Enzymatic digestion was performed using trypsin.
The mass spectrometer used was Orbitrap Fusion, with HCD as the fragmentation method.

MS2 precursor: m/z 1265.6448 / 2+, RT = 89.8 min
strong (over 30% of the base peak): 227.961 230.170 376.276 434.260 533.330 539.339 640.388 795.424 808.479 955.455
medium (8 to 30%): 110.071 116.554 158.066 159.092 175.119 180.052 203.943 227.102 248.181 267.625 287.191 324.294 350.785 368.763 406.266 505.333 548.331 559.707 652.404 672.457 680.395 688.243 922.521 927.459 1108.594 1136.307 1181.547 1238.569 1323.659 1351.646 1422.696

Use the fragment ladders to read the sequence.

A neutral mass of 2529.275 Da follows from the precursor at m/z 1265.6448 with charge 2+.

From the C-terminus, the y series, with water plus one proton (19.018) as its origin:
y1 376.276: +357.258 = K(+229.16)
y2 539.339: +163.063 = Y
y3 640.388: +101.049 = T
y5 808.479: +168.091 = tentatively A + P, order unknown
y6 922.521: +114.042 = N
y7 1108.594: +186.073 = W
Delta (MH+ - last y): 1421.69 = an unassigned stretch

We read the b series from the N-terminus, starting from a proton (1.007):
b1 287.191: +286.184 = G with the terminal +229.16
b2 434.260: +147.069 = F
b3 533.330: +99.070 = V
b4 680.395: +147.065 = F
b5 795.424: +115.029 = D
b6 955.455: +160.031 = C(+57.02)
b8 1181.547: +226.092 = tentatively E + P, order unknown
b9 1238.569: +57.022 = G
b10 1351.646: +113.077 = L/I
b11 1422.696: +71.050 = A

Reading, N- to C-terminus: [+229.1629]-GFVFDC[+57.0215]{226.092}GLAWN{168.091}TYK[+229.1629] (unresolved stretches are given as masses). L stands for leucine or isoleucine, which have the same mass.

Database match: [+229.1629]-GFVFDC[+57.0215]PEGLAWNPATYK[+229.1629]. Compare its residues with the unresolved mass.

The gap of 226.092 is PE, calculated 226.095.
The gap of 168.091 is PA, calculated 168.090.
The peptide's calculated mass is 2529.277 Da.

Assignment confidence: 0.99
Annotation:
immonium W	159.092
internal PE	227.102
intact tag	230.170
b(1)	287.191
y(1)	376.276
a(2)	406.266
b(2)	434.260
a(3)	505.333
b(3)	533.330
y(2)	539.339
y(3)	640.388
a(4)	652.404
b(4)	680.395
b(5)	795.424
y(5)	808.479
y(6)	922.521
a(6)	927.459
b(6)	955.455
y(7)	1108.594
b(8)	1181.547
b(9)	1238.569
a(10)	1323.659
b(10)	1351.646
b(11)	1422.696